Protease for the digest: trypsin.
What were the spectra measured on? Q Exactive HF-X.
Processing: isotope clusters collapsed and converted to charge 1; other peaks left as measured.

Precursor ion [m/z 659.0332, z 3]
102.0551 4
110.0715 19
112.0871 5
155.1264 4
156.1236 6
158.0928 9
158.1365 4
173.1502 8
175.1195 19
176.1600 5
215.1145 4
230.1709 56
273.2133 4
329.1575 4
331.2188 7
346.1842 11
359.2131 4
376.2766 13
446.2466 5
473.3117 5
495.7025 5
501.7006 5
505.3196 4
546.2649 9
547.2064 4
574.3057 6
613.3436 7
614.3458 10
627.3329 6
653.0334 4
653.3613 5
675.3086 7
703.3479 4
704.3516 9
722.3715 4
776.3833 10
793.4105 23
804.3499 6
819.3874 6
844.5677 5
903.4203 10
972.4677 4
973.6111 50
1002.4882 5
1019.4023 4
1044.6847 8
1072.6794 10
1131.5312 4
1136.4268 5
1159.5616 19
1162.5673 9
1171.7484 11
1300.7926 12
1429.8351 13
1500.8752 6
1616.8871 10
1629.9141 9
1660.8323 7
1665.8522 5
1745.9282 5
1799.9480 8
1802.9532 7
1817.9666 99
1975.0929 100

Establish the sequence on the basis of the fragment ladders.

Precursor neutral mass is 1974.078 Da (m/z 659.0332, charge state 3+).

The y series goes from the C-terminus, and its starting value is water plus a proton (19.018):
y1 175.1195: +156.1017 = R
y3 346.1842: +171.0647 = a gap that could be G + N
y5 546.2649: +200.0807 = a gap that could be A + E
y6 675.3086: +129.0437 = E
y7 804.3499: +129.0413 = E
y8 903.4203: +99.0704 = V
y9 1002.4882: +99.0679 = V
y10 1131.5312: +129.0430 = E
From the last y ion to the intact peptide (MH+): 843.55 = a gap (residues unknown)

b ions, from the N-terminus, starting at a proton (1.007):
b ion 844.5677: +843.5604 = a gap (residues unknown)
b ion 973.6111: +129.0434 = E
b ion 1072.6794: +99.0683 = V
b ion 1171.7484: +99.0690 = V
b ion 1300.7926: +129.0442 = E
b ion 1429.8351: +129.0425 = E
b ion 1500.8752: +71.0401 = A
b ion 1629.9141: +129.0389 = E
MH+ less water exceeds the last b ion by 327.16, corresponding to a gap (residues unknown)

Result: (843.5604 Da)EVVEEAE(171.0647 Da)R, incomplete where a mass is shown.

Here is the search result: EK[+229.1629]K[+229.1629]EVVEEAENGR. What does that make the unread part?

EK[+229.1629]K[+229.1629] weighs 843.558, for the gap of 843.5604.
NG weighs 171.064, for the gap of 171.0647.
The whole peptide comes to 1974.079 Da, against 1974.078 measured.

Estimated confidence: secure, 99%
What each peak is: 102.0551 a1, 112.0871 imm R-17, 158.0928 y1-17, 175.1195 y1, 215.1145 y2-17, 230.1709 whole tag, 329.1575 y3-17, 346.1842 y3, 546.2649 y5, 653.0334 p-18^3, 653.3613 p-17^3, 675.3086 y6, 804.3499 y7, 844.5677 b3, 903.4203 y8, 973.6111 b4, 1002.4882 y9, 1044.6847 a5, 1072.6794 b5, 1131.5312 y10, 1171.7484 b6, 1300.7926 b7, 1429.8351 b8, 1500.8752 b9, 1629.9141 b10, 1975.0929 p